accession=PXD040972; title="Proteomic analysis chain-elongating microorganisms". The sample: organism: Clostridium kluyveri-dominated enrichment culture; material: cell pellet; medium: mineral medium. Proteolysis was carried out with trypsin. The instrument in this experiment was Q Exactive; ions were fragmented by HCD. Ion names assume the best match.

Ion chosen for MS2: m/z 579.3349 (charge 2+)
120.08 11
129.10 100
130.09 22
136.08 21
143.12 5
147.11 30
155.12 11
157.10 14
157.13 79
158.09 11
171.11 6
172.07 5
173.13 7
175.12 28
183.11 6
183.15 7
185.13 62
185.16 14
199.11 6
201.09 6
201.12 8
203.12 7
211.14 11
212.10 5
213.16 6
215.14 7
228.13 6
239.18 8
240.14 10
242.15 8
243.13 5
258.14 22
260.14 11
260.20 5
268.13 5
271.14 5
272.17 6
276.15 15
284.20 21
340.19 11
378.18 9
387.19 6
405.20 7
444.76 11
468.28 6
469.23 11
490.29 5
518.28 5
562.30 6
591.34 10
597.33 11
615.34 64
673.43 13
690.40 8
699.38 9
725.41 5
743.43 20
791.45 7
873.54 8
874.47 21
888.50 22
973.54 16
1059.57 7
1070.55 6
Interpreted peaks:
y(1) +K: 147.11
y(2) +E: 276.15
y(3) +E: 405.20
y(4) +L: 518.28
y(5) +P: 615.34
y(6) +K: 743.43
y(7) +M: 874.47
y(8) +V: 973.54
b(2) +AL: 185.13
b(3) +V: 284.20
b(5)++ +MK: 272.17
y(1)-H2O: 129.10
y(1)-NH3: 130.09
y(2)-H2O: 258.14
y(3)-H2O: 387.19
y(5)-H2O: 597.33
y(6)-H2O: 725.41
a(2): 157.13
int(PL-CO): 183.15
int(LV-CO): 185.16
int(PL): 211.14
int(LV): 213.16
int(LE-CO): 215.14
int(LE): 243.13
int(MK): 260.14
int(PLE): 340.19
int(KPLE): 468.28
int(PLEE): 469.23
Best candidate: ALVMKPLEEK, 0.99
Molecular formula: C52H92N12O15S | Error: +2.3 ppm | Share of listed intensity explained: 65% | Measured neutral mass: 1156.655 Da | Stretches of unproven order: A1-L2